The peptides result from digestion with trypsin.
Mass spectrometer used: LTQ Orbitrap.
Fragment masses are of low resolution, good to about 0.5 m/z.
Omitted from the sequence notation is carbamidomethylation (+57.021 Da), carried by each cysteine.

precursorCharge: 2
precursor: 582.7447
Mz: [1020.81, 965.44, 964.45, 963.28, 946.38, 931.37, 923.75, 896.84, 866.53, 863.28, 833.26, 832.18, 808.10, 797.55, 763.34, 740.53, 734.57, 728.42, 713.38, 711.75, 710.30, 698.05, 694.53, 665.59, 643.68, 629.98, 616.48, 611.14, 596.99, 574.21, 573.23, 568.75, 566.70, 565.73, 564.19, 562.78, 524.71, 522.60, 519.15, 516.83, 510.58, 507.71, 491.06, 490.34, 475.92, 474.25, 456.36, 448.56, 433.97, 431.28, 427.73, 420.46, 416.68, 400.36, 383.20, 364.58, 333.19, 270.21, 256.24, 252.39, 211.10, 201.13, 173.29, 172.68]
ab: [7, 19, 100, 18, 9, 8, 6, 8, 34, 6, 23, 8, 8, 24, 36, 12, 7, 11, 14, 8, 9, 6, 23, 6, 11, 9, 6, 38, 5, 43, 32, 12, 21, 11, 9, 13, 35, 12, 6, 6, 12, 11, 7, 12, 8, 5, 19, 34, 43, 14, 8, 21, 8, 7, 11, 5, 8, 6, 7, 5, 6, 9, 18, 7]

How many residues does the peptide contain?
The peptide is 10 residues long.

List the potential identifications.
SIS(ph)GEYDVSK
How sure: very high

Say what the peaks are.
- 173.29: a2
- 201.13: b2
- 270.21: b3-H3PO4
- 333.19: y3
- 431.28: y4-NH3
- 433.97: y8-H3PO4^2+
- 448.56: y4
- 456.36: b5-H3PO4
- 574.21: precursor-H2O^2+
- 611.14: y5
- 734.57: b7-H3PO4
- 740.53: y6
- 797.55: y7
- 866.53: y8-H3PO4
- 931.37: b8
- 964.45: y8
- 965.44: y8 iso1

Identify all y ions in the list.
y3, y4, y5, y6, y7 and y8.

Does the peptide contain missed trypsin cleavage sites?
No missed cleavages.

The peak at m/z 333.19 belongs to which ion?
At m/z 333.19: y3, corresponding to the last 3 residues (VSK), charge 1+.

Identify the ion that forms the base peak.
Ion: y8. m/z: 964.45. Corresponds to the last 8 residues (SGEYDVSK), charge 1+.